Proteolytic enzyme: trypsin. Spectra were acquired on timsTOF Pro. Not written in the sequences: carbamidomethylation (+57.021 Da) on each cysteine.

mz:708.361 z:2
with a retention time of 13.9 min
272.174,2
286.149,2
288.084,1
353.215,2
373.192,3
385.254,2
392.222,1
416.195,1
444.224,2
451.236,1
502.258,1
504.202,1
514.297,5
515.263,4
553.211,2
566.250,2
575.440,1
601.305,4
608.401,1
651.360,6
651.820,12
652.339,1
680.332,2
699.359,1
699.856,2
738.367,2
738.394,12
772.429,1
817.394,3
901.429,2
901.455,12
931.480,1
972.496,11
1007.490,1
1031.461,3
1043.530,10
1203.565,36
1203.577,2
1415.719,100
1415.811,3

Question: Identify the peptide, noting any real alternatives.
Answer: IVCAAYSHELPR
Match probability: 0.99

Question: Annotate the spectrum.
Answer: y2 = 272.174 | y3 = 385.254 | y4 = 514.297 | y5 = 651.360 | y6 = 738.394 | y7 = 901.455 | y7(2+) = 451.236 | y8 = 972.496 | y9 = 1043.530 | y10 = 1203.565 | y11(2+) = 651.820 | b3 = 373.192 | b4 = 444.224 | b5 = 515.263 | b9 = 1031.461 | prec-H2O(2+) = 699.359 | prec-NH3(2+) = 699.856 | prec = 1415.719

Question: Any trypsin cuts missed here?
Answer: No, none.

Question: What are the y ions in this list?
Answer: y2, y3, y4, y5, y6, y7, y8, y9, y10 and y11.

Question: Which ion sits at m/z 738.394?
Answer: m/z 738.394, ion y6, the last 6 residues (SHELPR), charge 1+.

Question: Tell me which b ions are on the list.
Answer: b3, b4, b5 and b9.